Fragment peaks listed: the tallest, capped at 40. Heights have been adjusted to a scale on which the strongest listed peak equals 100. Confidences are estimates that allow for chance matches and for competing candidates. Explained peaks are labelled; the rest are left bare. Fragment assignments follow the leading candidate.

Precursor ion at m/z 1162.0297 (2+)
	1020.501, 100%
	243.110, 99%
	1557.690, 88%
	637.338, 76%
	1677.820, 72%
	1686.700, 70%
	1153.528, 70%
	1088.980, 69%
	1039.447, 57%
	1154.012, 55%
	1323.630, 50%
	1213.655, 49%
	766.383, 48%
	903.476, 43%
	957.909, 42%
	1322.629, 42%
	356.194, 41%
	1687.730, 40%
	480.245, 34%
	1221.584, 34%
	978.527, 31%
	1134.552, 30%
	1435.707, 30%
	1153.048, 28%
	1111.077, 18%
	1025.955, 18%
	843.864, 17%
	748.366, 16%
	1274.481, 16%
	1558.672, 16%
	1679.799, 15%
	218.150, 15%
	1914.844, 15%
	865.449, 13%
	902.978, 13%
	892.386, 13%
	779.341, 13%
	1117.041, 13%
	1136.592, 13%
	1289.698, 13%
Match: none found

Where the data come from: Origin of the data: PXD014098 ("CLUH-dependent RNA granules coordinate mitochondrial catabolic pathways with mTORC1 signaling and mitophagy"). Sample: Mus musculus. Recorded for this sample: material: primary hepatocytes; genotype: liver-specific Cluh knockout. The digest was prepared with trypsin. Instrument: Q Exactive, HCD.